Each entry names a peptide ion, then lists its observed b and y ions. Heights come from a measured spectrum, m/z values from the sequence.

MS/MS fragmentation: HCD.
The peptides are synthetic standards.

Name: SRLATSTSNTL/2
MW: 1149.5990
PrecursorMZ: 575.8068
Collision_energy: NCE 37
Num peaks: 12
132.102 18 y_1
233.150 39 y_2
244.140 12 b_2
357.224 5 b_3
428.262 23 b_4
510.259 8 b_10 2+
529.309 33 b_5
616.341 33 b_6
717.389 46 b_7
804.421 56 b_8
918.464 100 b_9
1019.512 9 b_10

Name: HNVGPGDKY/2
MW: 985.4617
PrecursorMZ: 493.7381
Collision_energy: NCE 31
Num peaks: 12
182.081 66 y_1
252.109 88 b_2
310.176 28 y_2
351.178 47 b_3
408.199 41 b_4
562.273 26 b_6
579.277 34 y_5
636.299 37 y_6
677.300 100 b_7
735.367 34 y_7
805.395 13 b_8
849.410 49 y_8

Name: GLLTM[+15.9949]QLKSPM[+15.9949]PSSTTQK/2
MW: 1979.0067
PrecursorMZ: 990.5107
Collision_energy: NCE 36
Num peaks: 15
147.113 17 y_1
171.113 26 b_2
275.171 22 y_2
284.197 24 b_3
376.219 33 y_3
385.245 30 b_4
477.267 23 y_4
532.280 11 b_5
564.299 25 y_5
660.339 8 b_6
748.384 100 y_7
773.423 8 b_7
988.550 10 b_9
992.472 35 y_9
1079.504 28 y_10

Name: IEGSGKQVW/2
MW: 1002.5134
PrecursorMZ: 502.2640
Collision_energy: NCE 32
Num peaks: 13
205.097 70 y_1
243.134 99 b_2
300.155 9 b_3
304.166 12 y_2
432.224 8 y_3
560.319 5 y_4
572.304 13 b_6
617.341 15 y_5
700.362 31 b_7
704.373 10 y_6
761.394 100 y_7
799.431 24 b_8
890.437 50 y_8

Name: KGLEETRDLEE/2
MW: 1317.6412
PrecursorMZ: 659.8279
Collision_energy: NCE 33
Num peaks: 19
148.060 12 y_1
186.124 15 b_2
277.103 4 y_2
299.208 12 b_3
407.725 2 b_7 2+
428.250 6 b_4
465.238 27 b_8 2+
521.780 15 b_9 2+
557.293 4 b_5
586.301 50 b_10 2+
661.315 6 y_5
762.363 31 y_6
891.405 33 y_7
929.469 6 b_8
1020.448 37 y_8
1042.553 4 b_9
1133.532 25 y_9
1171.595 4 b_10
1190.554 100 y_10

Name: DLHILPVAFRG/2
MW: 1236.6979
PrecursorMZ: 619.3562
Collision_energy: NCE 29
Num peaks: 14
229.118 1 b_2
366.177 100 b_3
379.209 1 y_3
450.246 2 y_4
479.261 55 b_4
505.301 72 y_9 2+
549.314 2 y_5
561.843 10 y_10 2+
581.840 1 b_10 2+
592.345 28 b_5
646.367 93 y_6
759.451 65 y_7
872.535 37 y_8
1009.594 2 y_9

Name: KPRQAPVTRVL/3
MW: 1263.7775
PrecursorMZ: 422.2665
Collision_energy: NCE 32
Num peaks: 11
291.180 3 b_5 2+
339.706 4 b_6 2+
342.724 5 y_6 2+
488.319 13 y_4
520.322 3 y_9 2+
568.849 100 y_10 2+
581.352 4 b_5
587.388 9 y_5
684.440 12 y_6
755.477 1 y_7
883.536 1 y_8

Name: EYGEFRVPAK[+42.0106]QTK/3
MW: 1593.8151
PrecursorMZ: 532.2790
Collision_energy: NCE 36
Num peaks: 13
147.113 17 y_1
248.160 22 y_2
357.711 21 y_6 2+
376.219 9 y_3
485.296 16 y_8 2+
546.325 15 y_4
558.830 90 y_9 2+
617.362 17 y_5
623.351 15 y_10 2+
651.862 100 y_11 2+
714.414 55 y_6
733.394 10 y_12 2+
813.483 4 y_7